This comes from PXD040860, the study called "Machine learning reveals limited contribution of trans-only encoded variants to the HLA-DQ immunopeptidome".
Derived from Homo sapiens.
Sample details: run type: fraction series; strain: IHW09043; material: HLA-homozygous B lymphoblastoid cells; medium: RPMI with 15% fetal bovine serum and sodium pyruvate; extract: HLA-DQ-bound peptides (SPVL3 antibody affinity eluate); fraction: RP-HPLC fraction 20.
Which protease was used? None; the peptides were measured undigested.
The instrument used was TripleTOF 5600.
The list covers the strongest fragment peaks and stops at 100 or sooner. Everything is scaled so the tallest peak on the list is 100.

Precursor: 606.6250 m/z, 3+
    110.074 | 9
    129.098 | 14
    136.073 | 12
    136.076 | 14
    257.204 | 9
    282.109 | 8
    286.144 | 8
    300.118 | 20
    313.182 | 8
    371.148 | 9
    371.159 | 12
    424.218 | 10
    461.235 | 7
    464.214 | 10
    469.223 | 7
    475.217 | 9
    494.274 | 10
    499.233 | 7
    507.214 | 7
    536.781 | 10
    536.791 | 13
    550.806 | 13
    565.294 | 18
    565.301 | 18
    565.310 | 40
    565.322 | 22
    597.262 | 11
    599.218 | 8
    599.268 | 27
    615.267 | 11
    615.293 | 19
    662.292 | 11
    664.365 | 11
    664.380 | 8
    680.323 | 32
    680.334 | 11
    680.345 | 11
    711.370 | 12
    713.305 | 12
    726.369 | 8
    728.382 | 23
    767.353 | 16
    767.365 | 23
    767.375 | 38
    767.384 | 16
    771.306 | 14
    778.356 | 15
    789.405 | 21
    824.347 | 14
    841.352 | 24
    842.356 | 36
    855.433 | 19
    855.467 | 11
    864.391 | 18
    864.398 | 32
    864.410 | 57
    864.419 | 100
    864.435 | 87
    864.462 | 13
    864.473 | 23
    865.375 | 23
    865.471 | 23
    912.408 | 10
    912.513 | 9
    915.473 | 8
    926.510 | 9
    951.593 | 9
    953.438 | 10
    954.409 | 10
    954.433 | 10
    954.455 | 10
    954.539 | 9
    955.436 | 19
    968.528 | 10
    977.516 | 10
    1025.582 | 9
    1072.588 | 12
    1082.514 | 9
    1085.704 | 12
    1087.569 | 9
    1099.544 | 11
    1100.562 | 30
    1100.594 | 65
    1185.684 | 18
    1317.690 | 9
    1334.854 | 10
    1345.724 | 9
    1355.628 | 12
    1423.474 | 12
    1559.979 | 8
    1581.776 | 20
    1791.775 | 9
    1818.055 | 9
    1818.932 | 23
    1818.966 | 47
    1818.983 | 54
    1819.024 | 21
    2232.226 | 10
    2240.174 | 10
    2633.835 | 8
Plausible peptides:
* (pyro)-QDPKM(ox)NGALPSDAVGYR - 0.90
Mods: cyclisation to pyroglutamate on the N-terminus and oxidation on M5
Elemental formula: C77H120N22O27S
Explained intensity: 15%
Cleavages seen: 7 of 16
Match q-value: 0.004
Precursor neutral mass: 1816.853 Da
Stretches of unproven order: Q1-N6, G7-A8, V14-R17
Fragment matches: 864.419 = y8, 565.310 = y5, 841.352 = b8, 767.365 = y7, 136.076 = imm Y, 713.305 = b6, 680.334 = y6, 494.274 = y4, 977.516 = y9, 954.433 = b9, 1087.569 = y11-H2O